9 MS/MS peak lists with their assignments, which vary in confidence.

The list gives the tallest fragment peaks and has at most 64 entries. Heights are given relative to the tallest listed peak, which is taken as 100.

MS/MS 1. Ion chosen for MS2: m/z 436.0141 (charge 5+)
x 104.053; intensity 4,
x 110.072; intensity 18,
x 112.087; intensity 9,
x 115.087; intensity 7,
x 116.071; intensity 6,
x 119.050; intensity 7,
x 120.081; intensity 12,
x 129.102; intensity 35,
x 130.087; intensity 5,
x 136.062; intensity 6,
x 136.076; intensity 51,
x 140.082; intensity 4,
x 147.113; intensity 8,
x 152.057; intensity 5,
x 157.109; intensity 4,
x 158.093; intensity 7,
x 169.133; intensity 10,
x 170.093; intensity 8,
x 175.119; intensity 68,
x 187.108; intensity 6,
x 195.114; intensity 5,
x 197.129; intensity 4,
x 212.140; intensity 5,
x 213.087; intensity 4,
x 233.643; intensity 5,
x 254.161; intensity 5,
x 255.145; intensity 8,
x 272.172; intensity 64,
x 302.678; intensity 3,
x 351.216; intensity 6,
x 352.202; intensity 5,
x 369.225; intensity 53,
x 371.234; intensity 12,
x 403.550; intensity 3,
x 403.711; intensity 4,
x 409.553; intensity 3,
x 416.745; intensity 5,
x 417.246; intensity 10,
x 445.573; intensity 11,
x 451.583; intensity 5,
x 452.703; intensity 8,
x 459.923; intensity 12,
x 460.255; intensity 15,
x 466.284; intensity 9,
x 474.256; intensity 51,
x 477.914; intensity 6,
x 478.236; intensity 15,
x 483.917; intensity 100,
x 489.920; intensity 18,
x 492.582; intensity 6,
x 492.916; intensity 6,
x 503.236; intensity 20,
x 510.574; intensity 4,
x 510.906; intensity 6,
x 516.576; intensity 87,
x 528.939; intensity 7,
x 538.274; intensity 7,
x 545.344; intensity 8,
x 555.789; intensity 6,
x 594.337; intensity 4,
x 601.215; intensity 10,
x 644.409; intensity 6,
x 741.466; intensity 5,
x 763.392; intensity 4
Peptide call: GGYRS[Phospho]PPRRPIDDYPPPR [90%]
Modifications: phosphorylation on S5 | Error: -1.5 ppm | Share of listed intensity explained: 46% | Order not shown by the fragments: G1-S5, P6-D12
Ion assignments: 112.087: imm R-NH3; 136.076: imm Y; 157.109: y_1-H2O; 158.093: y_1-NH3; 175.119: y_1; 195.114: internal PP; 233.643: y_4++; 254.161: y_2-H2O; 255.145: y_2-NH3; 272.172: y_2; 351.216: y_3-H2O; 352.202: y_3-NH3; 369.225: y_3; 478.236: b_12+++; 503.236: b_5-H3PO4; 516.576: b_13+++; 601.215: b_5

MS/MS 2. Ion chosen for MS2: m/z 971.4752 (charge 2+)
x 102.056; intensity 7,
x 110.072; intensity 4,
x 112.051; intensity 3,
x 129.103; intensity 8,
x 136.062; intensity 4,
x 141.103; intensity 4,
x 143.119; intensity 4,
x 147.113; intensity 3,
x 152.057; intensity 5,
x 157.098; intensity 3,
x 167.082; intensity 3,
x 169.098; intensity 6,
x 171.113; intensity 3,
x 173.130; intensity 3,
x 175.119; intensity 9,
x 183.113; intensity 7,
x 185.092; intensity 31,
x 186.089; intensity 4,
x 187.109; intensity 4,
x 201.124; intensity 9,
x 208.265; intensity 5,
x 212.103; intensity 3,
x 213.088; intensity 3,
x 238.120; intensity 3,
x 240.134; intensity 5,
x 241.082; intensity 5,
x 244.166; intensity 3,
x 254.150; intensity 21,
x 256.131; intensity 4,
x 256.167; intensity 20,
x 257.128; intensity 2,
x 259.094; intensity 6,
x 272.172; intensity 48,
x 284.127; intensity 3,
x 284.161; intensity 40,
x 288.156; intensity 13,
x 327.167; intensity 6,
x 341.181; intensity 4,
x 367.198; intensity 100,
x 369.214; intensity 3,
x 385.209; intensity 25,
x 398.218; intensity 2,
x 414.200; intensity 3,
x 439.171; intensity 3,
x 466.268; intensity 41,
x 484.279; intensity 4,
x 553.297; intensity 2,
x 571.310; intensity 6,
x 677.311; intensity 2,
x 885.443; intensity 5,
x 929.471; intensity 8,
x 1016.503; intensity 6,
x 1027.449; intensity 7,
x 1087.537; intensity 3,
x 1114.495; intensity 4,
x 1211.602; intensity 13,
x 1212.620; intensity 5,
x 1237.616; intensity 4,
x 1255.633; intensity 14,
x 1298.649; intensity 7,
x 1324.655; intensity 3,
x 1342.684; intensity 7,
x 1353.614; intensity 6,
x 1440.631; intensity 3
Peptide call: SLSSVPSAHYPNSNASAPR [85%]
Modifications: none | Error: +0.9 ppm | Share of listed intensity explained: 17% | Order not shown by the fragments: S1-L2, S4-P6, S7-A17
Ion assignments: 110.072: imm H; 173.130: a_2; 175.119: y_1; 183.113: b_2-H2O; 201.124: b_2; 272.172: y_2; 288.156: b_3; 553.297: b_6-H2O; 571.310: b_6

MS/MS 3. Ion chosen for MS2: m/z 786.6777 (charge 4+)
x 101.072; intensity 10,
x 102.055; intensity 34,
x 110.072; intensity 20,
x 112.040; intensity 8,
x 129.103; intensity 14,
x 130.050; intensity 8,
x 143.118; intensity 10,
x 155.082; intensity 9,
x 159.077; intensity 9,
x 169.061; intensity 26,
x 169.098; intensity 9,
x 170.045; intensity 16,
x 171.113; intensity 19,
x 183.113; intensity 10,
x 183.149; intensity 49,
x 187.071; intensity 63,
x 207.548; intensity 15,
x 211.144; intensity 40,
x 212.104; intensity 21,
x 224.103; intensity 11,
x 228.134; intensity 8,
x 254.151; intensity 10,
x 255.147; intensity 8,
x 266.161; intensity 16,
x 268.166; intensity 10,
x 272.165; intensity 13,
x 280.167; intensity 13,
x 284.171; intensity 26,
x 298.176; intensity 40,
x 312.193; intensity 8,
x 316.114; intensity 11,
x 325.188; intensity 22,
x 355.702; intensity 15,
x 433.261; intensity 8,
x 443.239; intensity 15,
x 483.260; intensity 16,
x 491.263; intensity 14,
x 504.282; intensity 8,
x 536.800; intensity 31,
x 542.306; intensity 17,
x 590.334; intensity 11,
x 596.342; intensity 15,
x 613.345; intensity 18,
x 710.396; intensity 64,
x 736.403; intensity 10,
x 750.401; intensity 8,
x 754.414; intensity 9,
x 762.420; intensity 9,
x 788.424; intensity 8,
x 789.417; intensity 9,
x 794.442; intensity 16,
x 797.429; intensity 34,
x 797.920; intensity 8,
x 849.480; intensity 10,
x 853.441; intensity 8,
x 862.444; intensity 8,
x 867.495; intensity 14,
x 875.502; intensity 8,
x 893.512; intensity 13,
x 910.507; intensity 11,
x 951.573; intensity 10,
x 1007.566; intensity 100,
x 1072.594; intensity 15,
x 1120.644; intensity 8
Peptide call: VATPNISALPLS[Phospho]PGSPGIVTAIPLSPAVGNPR [50%] / VATPNISALPLSPGS[Phospho]PGIVTAIPLSPAVGNPR [35%]
Ion assignments (best match): 143.118: a_2; 171.113: b_2; 228.134: internal AVG; 254.151: b_3-H2O; 255.147: y_2-NH3; 268.166: internal PGI; 272.165: b_3; 280.167: internal PLS-H2O; 298.176: internal PLS; 325.188: internal PNI; 355.702: y_7++; 443.239: y_4; 483.260: b_5; 504.282: y_10++; 542.306: y_5; 596.342: b_6; 613.345: y_6; 710.396: y_7; 736.403: b_8-H2O; 754.414: b_8; 797.429: y_8; 849.480: b_9-H2O; 867.495: b_9; 910.507: y_9; 1007.566: y_10; 1120.644: y_11

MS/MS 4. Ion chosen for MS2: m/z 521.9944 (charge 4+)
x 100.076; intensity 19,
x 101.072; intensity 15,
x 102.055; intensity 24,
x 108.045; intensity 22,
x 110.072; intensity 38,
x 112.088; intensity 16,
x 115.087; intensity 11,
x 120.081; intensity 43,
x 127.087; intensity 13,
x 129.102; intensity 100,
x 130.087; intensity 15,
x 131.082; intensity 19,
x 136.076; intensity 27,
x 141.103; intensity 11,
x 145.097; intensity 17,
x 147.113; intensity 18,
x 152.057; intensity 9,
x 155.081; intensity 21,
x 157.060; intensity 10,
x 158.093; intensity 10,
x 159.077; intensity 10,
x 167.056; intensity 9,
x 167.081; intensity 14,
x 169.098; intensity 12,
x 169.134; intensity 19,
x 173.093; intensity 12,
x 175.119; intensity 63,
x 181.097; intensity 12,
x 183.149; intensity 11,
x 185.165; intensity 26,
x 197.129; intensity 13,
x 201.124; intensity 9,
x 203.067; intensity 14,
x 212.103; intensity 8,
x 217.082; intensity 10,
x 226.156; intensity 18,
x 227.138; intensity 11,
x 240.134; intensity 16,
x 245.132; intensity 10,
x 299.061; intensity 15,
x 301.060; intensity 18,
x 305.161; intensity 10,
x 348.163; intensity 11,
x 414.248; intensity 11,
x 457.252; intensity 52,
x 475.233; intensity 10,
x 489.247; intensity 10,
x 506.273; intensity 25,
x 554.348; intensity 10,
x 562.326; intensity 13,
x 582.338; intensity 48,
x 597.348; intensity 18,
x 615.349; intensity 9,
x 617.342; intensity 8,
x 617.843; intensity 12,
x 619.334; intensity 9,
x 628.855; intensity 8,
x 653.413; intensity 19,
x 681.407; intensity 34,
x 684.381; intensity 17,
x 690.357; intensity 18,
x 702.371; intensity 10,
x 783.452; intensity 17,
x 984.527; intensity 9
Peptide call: ATSDEEIEKPKS[Phospho]PSPFSR [80%]
Ion assignments: 102.055: imm E; 112.088: imm R-NH3; 120.081: imm F; 145.097: a_2; 155.081: b_2-H2O; 158.093: y_1-NH3; 173.093: b_2; 175.119: y_1; 489.247: y_4-NH3; 506.273: y_4; 690.357: y_6; 984.527: y_9-H3PO4

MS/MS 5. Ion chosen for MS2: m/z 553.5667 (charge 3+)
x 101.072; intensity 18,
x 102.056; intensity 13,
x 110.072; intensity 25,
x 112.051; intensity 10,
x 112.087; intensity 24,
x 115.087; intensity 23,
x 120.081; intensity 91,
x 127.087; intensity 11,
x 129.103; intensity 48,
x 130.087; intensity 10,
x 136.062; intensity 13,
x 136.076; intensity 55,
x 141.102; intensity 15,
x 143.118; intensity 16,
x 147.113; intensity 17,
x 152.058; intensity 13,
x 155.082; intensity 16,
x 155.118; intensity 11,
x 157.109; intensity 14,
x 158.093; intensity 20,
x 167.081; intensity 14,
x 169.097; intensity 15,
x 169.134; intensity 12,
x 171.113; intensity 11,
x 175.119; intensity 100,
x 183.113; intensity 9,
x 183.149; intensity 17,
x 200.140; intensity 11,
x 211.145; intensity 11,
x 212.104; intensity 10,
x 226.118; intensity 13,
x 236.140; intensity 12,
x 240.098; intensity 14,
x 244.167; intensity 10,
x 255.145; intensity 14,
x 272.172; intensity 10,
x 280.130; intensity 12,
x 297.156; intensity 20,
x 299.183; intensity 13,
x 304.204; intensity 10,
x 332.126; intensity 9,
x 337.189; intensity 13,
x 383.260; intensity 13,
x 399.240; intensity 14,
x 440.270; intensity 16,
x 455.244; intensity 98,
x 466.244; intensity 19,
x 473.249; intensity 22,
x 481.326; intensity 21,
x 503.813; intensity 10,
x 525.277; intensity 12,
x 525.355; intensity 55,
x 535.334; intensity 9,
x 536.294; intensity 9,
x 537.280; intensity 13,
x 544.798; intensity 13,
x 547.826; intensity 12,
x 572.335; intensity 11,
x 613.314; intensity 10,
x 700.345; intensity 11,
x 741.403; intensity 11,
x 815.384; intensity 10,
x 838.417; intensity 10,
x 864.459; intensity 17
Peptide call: QASINY[Phospho]SDSFSGFR [45%] / QAS[Phospho]INYSDSFSGFR [25%] / QASINYS[Phospho]DSFSGFR [20%]
Ion assignments (best match): 101.072: a_1; 112.087: imm R-NH3; 120.081: imm F; 136.076: imm Y; 157.109: y_1-H2O; 158.093: y_1-NH3; 175.119: y_1; 466.244: y_4; 613.314: y_5; 700.345: y_6

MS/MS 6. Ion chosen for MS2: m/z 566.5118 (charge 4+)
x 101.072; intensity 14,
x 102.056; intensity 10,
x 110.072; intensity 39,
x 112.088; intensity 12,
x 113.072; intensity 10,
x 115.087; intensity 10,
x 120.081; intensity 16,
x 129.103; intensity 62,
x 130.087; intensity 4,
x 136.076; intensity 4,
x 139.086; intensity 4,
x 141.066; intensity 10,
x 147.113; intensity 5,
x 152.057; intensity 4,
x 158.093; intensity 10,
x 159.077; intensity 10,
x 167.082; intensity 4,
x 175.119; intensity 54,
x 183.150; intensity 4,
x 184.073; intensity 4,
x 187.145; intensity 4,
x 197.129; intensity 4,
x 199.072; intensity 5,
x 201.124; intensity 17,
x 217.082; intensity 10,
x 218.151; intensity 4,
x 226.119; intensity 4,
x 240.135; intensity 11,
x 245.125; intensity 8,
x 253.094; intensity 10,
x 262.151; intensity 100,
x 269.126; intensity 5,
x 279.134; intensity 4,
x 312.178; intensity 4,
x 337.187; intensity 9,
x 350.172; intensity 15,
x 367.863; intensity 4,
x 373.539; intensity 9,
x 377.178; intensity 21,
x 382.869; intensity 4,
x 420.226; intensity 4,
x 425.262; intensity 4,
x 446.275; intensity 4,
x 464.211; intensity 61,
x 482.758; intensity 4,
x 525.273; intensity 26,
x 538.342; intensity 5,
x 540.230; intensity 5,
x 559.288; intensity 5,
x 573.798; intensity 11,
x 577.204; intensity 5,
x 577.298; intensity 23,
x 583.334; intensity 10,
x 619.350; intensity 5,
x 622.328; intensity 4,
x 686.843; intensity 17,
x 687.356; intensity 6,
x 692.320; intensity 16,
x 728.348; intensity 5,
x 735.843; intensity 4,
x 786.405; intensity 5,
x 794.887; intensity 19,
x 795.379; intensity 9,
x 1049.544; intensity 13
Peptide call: KEKEDRPPS[Phospho]PPETDLSDSR [99%]
Modifications: phosphorylation on S9 | Error: +0.7 ppm | Share of listed intensity explained: 58% | Order not shown by the fragments: K1-R6, P7-E12
Ion assignments: 102.056: imm E; 112.088: imm R-NH3; 158.093: y_1-NH3; 175.119: y_1; 199.072: internal TD-H2O; 201.124: internal LS; 217.082: internal TD; 240.135: b_2-H2O; 245.125: y_2-NH3; 262.151: y_2; 377.178: y_3; 464.211: y_4; 525.273: b_9-H3PO4++; 540.230: internal PPETD; 559.288: y_5-H2O; 573.798: b_10-H3PO4++; 577.298: y_5; 622.328: b_11-H3PO4++; 686.843: b_12-H3PO4++; 692.320: y_6; 735.843: b_12++; 786.405: b_6; 794.887: b_14-H3PO4++; 1049.544: b_9-H3PO4

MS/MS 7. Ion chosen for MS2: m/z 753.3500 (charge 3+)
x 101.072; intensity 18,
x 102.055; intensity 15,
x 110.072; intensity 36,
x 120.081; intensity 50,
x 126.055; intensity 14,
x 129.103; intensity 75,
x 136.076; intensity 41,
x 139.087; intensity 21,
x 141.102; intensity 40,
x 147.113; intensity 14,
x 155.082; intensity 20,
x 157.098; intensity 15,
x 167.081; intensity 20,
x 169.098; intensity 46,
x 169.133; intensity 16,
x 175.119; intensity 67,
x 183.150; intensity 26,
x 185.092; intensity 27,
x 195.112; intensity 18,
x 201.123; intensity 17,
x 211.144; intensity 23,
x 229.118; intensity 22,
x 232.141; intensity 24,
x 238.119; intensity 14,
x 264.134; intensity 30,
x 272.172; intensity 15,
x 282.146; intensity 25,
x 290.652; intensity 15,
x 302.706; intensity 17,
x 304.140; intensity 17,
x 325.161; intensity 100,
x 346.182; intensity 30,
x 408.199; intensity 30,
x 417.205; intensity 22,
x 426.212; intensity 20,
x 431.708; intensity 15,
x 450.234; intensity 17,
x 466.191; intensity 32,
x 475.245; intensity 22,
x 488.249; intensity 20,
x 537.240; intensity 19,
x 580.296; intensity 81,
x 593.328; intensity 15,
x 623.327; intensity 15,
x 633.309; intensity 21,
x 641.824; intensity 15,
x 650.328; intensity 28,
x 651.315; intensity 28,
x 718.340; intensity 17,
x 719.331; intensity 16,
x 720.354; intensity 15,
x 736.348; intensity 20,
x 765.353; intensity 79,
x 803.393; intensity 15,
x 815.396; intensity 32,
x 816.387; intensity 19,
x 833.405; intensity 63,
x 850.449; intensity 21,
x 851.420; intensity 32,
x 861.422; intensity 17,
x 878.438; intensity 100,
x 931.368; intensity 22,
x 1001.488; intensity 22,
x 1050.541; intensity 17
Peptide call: LDLDGHNLPPSPAPSS[Phospho]PHNGR [90%] / LDLDGHNLPPSPAPS[Phospho]SPHNGR [10%]
Modifications: phosphorylation on S16 | Error: +0.2 ppm | Share of listed intensity explained: 60% | Order not shown by the fragments: L1-D2, L3-H6, P10-A13, P14-S16, P17-H18
Ion assignments (best match): 110.072: imm H; 141.102: internal PA-CO; 157.098: internal PS-CO; 167.081: internal PS-H2O; 169.098: internal PA; 175.119: y_1; 183.150: internal LP-CO; 185.092: internal PS; 195.112: internal PP; 201.123: a_2; 211.144: internal LP; 229.118: b_2; 232.141: y_2; 264.134: internal PPS-H2O; 282.146: internal PPS; 290.652: y_5++; 325.161: y_6-H3PO4++; 346.182: y_3; 417.205: y_8-H3PO4++; 450.234: internal PPSPA; 466.191: y_8++; 488.249: b_9++; 580.296: y_5; 641.824: y_13-H3PO4++; 651.315: b_6; 736.348: y_7-H3PO4; 765.353: b_7; 833.405: y_8-H3PO4; 878.438: b_8; 931.368: y_8; 1001.488: y_10-H3PO4

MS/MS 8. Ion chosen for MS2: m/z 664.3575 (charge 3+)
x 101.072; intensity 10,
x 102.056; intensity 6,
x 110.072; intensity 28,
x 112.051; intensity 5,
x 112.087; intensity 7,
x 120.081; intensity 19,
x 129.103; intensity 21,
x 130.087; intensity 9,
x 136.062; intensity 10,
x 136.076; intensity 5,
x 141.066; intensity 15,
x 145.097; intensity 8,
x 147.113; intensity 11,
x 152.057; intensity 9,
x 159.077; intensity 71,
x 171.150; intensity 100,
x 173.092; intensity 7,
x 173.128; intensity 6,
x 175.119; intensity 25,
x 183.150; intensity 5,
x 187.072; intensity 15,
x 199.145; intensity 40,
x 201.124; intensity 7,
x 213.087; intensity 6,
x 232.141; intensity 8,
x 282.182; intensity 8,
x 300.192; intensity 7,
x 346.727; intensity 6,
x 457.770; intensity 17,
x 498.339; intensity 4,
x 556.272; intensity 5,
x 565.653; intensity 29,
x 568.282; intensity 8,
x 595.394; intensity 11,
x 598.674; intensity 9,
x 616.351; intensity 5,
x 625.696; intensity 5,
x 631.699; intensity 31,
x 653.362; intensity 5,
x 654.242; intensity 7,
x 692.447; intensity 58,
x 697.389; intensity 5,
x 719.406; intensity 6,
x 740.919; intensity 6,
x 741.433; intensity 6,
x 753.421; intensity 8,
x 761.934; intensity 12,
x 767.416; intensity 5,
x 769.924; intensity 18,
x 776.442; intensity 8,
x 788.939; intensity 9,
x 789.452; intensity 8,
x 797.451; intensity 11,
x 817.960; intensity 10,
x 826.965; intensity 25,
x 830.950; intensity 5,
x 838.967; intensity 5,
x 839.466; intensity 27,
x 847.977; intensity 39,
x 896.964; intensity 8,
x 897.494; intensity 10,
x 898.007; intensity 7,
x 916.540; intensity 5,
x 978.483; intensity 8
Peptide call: VVTASIQRPNLSGRLS[Phospho]GR [40%] / VVTASIQRPNLS[Phospho]GRLSGR [40%] / VVTAS[Phospho]IQRPNLSGRLSGR [10%]
Ion assignments (best match): 101.072: imm Q; 112.087: imm R-NH3; 171.150: a_2; 175.119: y_1; 199.145: b_2; 232.141: y_2; 282.182: b_3-H2O; 300.192: b_3; 631.699: prec-H3PO4+++; 653.362: b_13-H2O++; 761.934: y_14-H3PO4++; 797.451: y_15-H3PO4++; 847.977: y_16-H3PO4++; 896.964: y_16++

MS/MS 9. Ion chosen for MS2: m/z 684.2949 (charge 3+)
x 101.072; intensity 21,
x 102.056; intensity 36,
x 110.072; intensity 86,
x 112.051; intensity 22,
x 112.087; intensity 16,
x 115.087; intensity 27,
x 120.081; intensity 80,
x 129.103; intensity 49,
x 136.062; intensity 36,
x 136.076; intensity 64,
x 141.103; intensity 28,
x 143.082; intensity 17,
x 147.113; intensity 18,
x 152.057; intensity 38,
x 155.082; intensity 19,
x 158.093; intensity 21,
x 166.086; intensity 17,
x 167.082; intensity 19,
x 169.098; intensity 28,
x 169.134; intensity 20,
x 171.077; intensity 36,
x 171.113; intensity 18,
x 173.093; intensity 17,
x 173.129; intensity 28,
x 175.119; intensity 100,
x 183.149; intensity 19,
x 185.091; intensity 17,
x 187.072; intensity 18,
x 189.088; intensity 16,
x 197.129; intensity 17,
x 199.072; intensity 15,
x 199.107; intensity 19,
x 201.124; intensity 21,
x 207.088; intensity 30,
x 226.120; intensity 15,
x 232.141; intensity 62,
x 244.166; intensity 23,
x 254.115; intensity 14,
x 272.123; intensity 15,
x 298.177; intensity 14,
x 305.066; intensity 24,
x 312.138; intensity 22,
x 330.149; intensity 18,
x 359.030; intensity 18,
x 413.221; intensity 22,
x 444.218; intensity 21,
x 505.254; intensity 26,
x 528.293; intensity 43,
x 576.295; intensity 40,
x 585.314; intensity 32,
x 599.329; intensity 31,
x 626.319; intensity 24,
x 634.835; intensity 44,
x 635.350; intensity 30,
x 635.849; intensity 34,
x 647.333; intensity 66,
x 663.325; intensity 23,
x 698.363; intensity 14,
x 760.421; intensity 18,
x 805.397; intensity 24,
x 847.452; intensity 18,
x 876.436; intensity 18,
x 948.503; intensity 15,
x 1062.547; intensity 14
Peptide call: TSTFPMT[Phospho]PMTAGYGPGQAR [45%] / TSTFPMTPMT[Phospho]AGYGPGQAR [25%] / TST[Phospho]FPMTPMTAGYGPGQAR [10%]
Ion assignments (best match): 101.072: imm Q; 112.087: imm R-NH3; 120.081: imm F; 136.076: imm Y; 158.093: y_1-NH3; 171.077: b_2-H2O; 175.119: y_1; 189.088: b_2; 272.123: b_3-H2O; 312.138: internal PMT-H2O; 330.149: internal PMT; 528.293: y_5; 585.314: y_6; 805.397: y_8; 876.436: y_9

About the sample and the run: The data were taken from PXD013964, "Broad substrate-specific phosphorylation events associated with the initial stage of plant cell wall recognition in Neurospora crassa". organism=Neurospora crassa. The enzyme used for digestion was trypsin. These spectra were measured on Q Exactive.